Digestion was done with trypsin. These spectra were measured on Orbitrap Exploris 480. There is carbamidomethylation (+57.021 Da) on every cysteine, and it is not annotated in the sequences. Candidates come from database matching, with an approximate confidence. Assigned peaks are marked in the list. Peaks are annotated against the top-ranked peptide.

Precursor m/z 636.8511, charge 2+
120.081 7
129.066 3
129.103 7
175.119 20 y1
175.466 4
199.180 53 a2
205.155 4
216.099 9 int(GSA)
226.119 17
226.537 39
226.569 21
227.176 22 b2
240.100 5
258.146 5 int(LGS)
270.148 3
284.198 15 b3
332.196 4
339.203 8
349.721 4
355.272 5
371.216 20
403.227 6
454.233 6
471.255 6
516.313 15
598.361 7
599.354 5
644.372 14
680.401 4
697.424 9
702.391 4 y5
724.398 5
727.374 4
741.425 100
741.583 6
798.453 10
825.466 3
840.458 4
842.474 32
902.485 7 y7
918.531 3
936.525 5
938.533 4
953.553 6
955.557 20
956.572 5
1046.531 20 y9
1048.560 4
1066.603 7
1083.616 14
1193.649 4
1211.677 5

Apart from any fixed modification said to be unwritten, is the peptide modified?
None to report.

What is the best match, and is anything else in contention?
LLGSAEIDLWR (confidence 98%)
Likely co-fragmented peptide: LLGVTNVQQLTPQLVER, 3+, precursor 636.70. Ions: y4 516.313, b6 598.361, y5 644.372, b7 697.424, y6 741.425, y7 842.474, y8 955.557, y9 1083.616, y10 1211.677